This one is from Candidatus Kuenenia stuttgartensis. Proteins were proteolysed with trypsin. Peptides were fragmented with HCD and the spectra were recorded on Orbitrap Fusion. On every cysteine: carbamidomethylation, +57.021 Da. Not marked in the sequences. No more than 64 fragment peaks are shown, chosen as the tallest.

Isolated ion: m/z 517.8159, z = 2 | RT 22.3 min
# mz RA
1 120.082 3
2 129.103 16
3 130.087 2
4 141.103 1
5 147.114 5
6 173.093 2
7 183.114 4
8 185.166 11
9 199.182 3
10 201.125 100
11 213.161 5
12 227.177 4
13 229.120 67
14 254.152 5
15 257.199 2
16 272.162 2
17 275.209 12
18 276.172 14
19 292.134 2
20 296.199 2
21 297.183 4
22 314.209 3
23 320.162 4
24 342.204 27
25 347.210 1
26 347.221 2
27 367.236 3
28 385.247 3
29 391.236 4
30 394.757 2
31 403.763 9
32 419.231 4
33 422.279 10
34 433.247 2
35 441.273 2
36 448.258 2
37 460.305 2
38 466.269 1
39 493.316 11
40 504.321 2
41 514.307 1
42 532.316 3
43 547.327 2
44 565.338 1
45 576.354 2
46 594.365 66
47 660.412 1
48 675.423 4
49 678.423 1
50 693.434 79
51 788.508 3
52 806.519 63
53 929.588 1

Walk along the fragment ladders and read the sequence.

From precursor m/z 517.8159 and charge 2+, the neutral mass comes to 1033.617 Da.

y ions, from the C-terminus, starting at water plus a proton (19.018):
y1 147.114: +128.096 = K
y2 275.209: +128.095 = K
y3 422.279: +147.070 = F
y4 493.316: +71.037 = A
y5 594.365: +101.049 = T
y6 693.434: +99.069 = V
y7 806.519: +113.085 = L/I
Delta mass, final y ion to intact peptide (MH+): 228.11 = tentatively D + L/I, or E + V, or M + P, or N + N, order unknown

Take a proton (1.007) as the start and read the b series from the N-terminus:
b2 229.120: +228.113 = tentatively D + L/I, or E + V, or M + P, order unknown
b3 342.204: +113.084 = L/I
b4 441.273: +99.069 = V

Putting the steps together: <228.113>LVTAFKK. This is not a full sequence. L = Leu or Ile.

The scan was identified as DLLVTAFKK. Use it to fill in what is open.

228.113 Da is DL, whose residues add up to 228.111.
Its calculated mass is 1033.617 Da, and the precursor gives 1033.617.

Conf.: almost certain, 99%
Interpreted peaks:
* 120.082 = Imm-F
* 129.103 = y1-H2O
* 130.087 = y1-NH3
* 147.114 = y1
* 173.093 = int(TA)
* 185.166 = int(LV-CO)
* 199.182 = int(LL-CO)
* 201.125 = a2
* 213.161 = int(LV)
* 227.177 = int(LL)
* 229.120 = b2
* 254.152 = int(VTA-H2O)
* 257.199 = y2-H2O
* 272.162 = int(VTA)
* 275.209 = y2
* 276.172 = int(FK)
* 314.209 = a3
* 320.162 = int(TAF)
* 342.204 = b3
* 347.210 = int(AFK)
* 347.221 = y6²⁺
* 385.247 = int(LVTA)
* 394.757 = y7-H2O²⁺
* 403.763 = y7²⁺
* 419.231 = int(VTAF)
* 422.279 = y3
* 441.273 = b4
* 448.258 = int(TAFK)
* 460.305 = y8²⁺
* 493.316 = y4
* 576.354 = y5-H2O
* 594.365 = y5
* 675.423 = y6-H2O
* 693.434 = y6
* 788.508 = y7-H2O
* 806.519 = y7